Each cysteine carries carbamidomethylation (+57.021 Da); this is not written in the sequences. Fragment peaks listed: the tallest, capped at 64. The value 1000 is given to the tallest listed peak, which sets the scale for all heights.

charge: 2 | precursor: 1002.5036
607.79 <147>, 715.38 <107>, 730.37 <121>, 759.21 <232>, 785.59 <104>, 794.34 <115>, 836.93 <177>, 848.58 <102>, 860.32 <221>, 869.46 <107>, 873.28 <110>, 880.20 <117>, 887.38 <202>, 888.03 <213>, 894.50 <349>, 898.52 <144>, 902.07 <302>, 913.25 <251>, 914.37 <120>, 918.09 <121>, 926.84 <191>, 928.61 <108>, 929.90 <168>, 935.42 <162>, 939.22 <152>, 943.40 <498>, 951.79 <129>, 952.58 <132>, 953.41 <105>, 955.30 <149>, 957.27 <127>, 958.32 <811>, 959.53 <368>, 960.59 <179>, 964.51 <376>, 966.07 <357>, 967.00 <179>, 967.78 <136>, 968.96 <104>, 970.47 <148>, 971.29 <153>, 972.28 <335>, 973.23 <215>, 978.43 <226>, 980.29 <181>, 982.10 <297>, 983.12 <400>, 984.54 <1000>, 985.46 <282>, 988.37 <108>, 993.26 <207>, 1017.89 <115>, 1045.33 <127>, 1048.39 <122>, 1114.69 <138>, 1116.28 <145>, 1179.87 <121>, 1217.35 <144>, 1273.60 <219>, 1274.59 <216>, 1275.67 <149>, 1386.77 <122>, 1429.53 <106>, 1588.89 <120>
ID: TDTVANQGTKQEGVSNQVK
Certainty: 0.99
Modifications: none | Chemical formula: C81H138N26O33 | Intensity explained: 9% | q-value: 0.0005 | Organism: Mus musculus
Peaks accounted for: 730.37 b7, 794.34 y15(2+), 860.32 y8, 894.50 y17(2+), 988.37 y9, 1273.60 b12, 1429.53 b14

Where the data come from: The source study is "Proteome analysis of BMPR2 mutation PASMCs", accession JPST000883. The sample analysed here came from Mus musculus. Sample details: material: pulmonary artery smooth muscle cells; genotype: BMPR2 mutant, PERK conditional knockout; treatment: hypoxia. enzyme=trypsin. Instrument used: Orbitrap Fusion ETD. Expect fragment mass errors of up to 0.5 m/z.